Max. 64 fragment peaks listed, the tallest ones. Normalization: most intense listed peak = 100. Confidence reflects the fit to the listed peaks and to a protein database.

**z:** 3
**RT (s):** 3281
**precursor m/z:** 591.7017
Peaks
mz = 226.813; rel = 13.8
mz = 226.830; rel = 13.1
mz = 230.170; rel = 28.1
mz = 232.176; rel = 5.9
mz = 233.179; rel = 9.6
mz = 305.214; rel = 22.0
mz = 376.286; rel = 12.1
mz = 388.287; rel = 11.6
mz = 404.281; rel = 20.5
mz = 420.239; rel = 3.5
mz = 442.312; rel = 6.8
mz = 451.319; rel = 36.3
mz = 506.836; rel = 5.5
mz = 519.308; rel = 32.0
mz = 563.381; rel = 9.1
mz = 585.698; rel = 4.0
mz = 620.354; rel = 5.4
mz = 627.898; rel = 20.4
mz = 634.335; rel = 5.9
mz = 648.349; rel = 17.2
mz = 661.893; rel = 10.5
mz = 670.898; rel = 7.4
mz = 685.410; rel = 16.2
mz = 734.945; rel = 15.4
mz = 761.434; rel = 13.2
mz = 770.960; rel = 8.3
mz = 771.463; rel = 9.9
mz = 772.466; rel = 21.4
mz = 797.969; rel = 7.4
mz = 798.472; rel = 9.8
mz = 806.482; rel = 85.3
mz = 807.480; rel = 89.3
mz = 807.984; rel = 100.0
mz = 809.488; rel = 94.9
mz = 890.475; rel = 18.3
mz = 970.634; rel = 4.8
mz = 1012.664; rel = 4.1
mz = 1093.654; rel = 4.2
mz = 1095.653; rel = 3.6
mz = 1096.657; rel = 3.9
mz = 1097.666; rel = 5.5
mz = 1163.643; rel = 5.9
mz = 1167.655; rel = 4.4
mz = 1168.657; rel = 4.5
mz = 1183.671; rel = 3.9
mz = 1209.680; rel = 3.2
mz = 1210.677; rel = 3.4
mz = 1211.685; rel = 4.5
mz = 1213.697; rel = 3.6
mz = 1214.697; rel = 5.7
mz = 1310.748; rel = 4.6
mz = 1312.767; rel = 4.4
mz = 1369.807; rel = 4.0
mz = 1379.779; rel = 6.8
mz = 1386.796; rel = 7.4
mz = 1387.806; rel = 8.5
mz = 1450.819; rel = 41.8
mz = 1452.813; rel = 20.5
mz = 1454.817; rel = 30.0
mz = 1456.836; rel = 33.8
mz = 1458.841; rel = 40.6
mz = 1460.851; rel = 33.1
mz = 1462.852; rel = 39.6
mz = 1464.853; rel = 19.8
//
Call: (tmtpro)-VDELEK(tmtpro)K(tmtpro) [near certain, 99%]
Mods: a TMTpro tag on the N-terminus, a TMTpro tag on K6 and a TMTpro tag on K7
Elemental formula: C61[13C]21H140N12[15N]6O23
Theoretical neutral mass: 1772.0865 Da
Precursor error: -1.8 ppm
Bond coverage: 6 of 6
Protein: Fimbrial assembly protein (pilQ, Q6MPI6)
Position in protein: 420-426
Organism: Bdellovibrio bacteriovorus
Measured neutral mass: 1772.083 Da
Order not fixed by the main ion series: none
Peak annotations:
m/z 305.214: intact tag
m/z 376.286: a1+
m/z 404.281: b1+
m/z 442.312: y2++
m/z 451.319: y1+
m/z 506.836: y3++
m/z 519.308: b2+
m/z 563.381: y4++
m/z 585.698: prec-H2O+++
m/z 620.354: a3+
m/z 627.898: y5++
m/z 648.349: b3+
m/z 661.893: b6++
m/z 685.410: y6++
m/z 761.434: b4+
m/z 890.475: b5+
m/z 1012.664: y3+
m/z 1369.807: y6+

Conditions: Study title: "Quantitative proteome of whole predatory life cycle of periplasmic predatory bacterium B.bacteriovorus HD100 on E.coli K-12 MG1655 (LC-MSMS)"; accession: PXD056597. Material from Bdellovibrio bacteriovorus HD100 was analysed. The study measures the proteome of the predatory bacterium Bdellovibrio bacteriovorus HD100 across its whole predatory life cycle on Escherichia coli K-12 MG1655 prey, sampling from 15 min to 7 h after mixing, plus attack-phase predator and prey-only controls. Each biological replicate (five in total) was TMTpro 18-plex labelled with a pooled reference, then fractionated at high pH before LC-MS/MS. Sample conditions: strain: HD100 and K-12 MG1655; material: cell pellet; genotype: wild type; medium: Ca/HEPES buffer. The protease here was trypsin. Run on Orbitrap Fusion Lumos.